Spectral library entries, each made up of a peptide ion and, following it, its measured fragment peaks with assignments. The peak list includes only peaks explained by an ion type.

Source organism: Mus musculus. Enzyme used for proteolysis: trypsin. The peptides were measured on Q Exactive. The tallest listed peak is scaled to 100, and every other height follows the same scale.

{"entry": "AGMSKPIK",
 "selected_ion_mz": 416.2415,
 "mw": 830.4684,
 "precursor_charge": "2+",
 "data": [[101.071,21,"a_2"],[101.107,3,"K immonium"],[104.053,100,"M immonium"],[129.066,35,"b_2"],[129.102,71,"y_1-H2O"],[130.086,41,"y_1-NH3"],[147.113,57,"y_1"],[161.074,18,"int GM-CO"],[183.149,16,"int PI-CO"],[189.069,8,"int GM"],[198.123,4,"int SK-H2O"],[211.144,12,"int PI"],[216.134,26,"int SK"],[219.079,4,"int MS"],[260.107,6,"b_3"],[260.197,7,"y_2"],[276.100,3,"int GMS"],[286.691,6,"y_5++"],[329.127,4,"b_4-H2O"],[339.238,15,"y_3-H2O"],[347.137,6,"b_4"],[347.175,3,"int MSK"],[352.212,31,"y_6++"],[357.249,80,"y_3"],[371.717,4,"y_7-H2O++"],[380.723,87,"y_7++"],[404.198,3,"int GMSK"],[407.232,4,"precursor-H2O++"],[426.271,5,"int SKPI"],[457.220,3,"b_5-H2O"],[467.337,5,"y_4-H2O"],[475.233,4,"b_5"],[485.345,13,"y_4"],[554.363,9,"y_5-H2O"],[555.356,3,"y_5-NH3"],[572.376,84,"y_5"],[657.371,3,"a_7"],[685.371,12,"b_7"],[703.416,38,"y_6"],[742.425,4,"y_7-H2O"],[760.438,43,"y_7"]]}
Chance of being right: 99%

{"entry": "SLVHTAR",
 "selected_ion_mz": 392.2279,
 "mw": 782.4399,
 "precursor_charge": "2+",
 "data": [[110.072,30,"H immonium"],[112.087,1,"R-NH3 immonium"],[173.128,100,"a_2"],[175.119,14,"y_1"],[201.123,59,"b_2"],[209.139,4,"int VH-CO"],[233.629,17,"y_4-H2O++"],[237.134,12,"int VH"],[239.114,5,"int HT"],[242.635,58,"y_4++"],[246.156,7,"y_2"],[283.164,11,"y_5-H2O++"],[292.169,36,"y_5++"],[300.192,2,"b_3"],[329.193,1,"y_3-H2O"],[338.180,3,"int VHT"],[347.204,43,"y_3"],[348.711,7,"y_6++"],[383.222,4,"precursor-H2O++"],[409.257,2,"a_4"],[437.251,1,"b_4"],[466.253,7,"y_4-H2O"],[467.237,5,"y_4-NH3"],[484.262,79,"y_4"],[565.322,2,"y_5-H2O"],[583.331,65,"y_5"]]}
Chance of being right: 99%

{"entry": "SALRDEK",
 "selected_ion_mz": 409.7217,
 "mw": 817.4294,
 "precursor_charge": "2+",
 "data": [[101.108,2,"K immonium"],[102.055,2,"E immonium"],[129.102,30,"y_1-H2O"],[130.086,18,"y_1-NH3"],[131.082,39,"a_2"],[147.113,22,"y_1"],[159.076,17,"b_2"],[258.145,58,"y_2-H2O"],[276.155,37,"y_2"],[330.687,4,"y_5++"],[366.206,7,"y_6++"],[385.217,3,"int LRD"],[391.182,2,"y_3"],[400.717,4,"precursor-H2O++"],[428.263,7,"b_4"],[456.255,4,"int ALRD"],[514.264,3,"int LRDE"],[526.264,3,"b_5-NH3"],[529.275,2,"y_4-H2O"],[530.262,1,"y_4-NH3"],[543.288,100,"b_5"],[547.284,7,"y_4"],[642.358,7,"y_5-H2O"],[643.347,7,"y_5-NH3"],[644.337,15,"a_6"],[660.367,26,"y_5"],[672.331,21,"b_6"],[713.395,3,"y_6-H2O"],[714.383,2,"y_6-NH3"],[731.405,7,"y_6"]]}
Chance of being right: 99%